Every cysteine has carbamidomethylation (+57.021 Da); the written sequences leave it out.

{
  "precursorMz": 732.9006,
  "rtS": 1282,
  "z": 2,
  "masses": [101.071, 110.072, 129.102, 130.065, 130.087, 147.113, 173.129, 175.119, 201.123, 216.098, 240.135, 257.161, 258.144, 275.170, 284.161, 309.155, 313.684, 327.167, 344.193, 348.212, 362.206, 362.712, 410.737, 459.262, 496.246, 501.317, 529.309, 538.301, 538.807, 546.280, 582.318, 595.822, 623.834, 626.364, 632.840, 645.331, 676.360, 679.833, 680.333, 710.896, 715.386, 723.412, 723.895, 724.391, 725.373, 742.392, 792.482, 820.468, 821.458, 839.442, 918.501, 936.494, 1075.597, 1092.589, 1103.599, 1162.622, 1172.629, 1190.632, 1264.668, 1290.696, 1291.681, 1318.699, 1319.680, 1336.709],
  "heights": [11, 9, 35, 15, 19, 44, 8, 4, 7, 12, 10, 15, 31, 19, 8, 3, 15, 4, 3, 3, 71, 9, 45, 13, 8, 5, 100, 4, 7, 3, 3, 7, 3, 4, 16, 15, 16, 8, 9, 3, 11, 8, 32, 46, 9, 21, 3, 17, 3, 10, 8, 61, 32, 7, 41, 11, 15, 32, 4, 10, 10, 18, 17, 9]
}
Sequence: LSTARPPPPWSQK
Confidence in the match: near certain, 99%
Modifications: none
Molecular formula: C67H105N19O18
Precursor mass error: -1.3 ppm
Share of listed intensity explained: 84%
From protein: Protein SCO1 homolog, mitochondrial (SCO1, O75880)
Residues: 67-79
Organism: Homo sapiens
Measured neutral mass: 1463.787 Da
Order taken from the database: none
Assignments: b5 = 529.31, y3 = 362.21, y8 = 936.49, precursor-NH3(2+) = 724.39, b8(2+) = 410.74, y1 = 147.11, b10 = 1103.60, y1-H2O = 129.10, precursor-H2O(2+) = 723.90, a10 = 1075.60, b11 = 1190.63, y2-NH3 = 258.14, y6 = 742.39, y2 = 275.17, y1-NH3 = 130.09, b12 = 1318.70, b8 = 820.47, y12(2+) = 676.36, y11(2+) = 632.84, y5 = 645.33, b6(2+) = 313.68, b11-H2O = 1172.63, y2-H2O = 257.16, b9(2+) = 459.26, int. SQ = 216.10, imm. Q = 101.07, y7 = 839.44, a12 = 1290.70, y6-NH3 = 725.37, a2 = 173.13, b3-H2O = 284.16, b7 = 723.41, b2 = 201.12, b11(2+) = 595.82, y9 = 1092.59, a5 = 501.32, b6 = 626.36, y11 = 1264.67, y10(2+) = 582.32, y11-H2O(2+) = 623.83, y3-H2O = 344.19

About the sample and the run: The specimen is from Homo sapiens. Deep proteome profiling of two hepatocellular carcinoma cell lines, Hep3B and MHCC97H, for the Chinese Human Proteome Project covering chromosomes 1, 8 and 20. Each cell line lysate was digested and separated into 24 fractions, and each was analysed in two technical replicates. Conditions of this sample: run type: fraction series; strain: MHCC97H; material: cells; health: hepatocellular carcinoma; method: Q Exactive, data-dependent LC-MS/MS; fraction: fraction 12. Acquired with HCD fragmentation.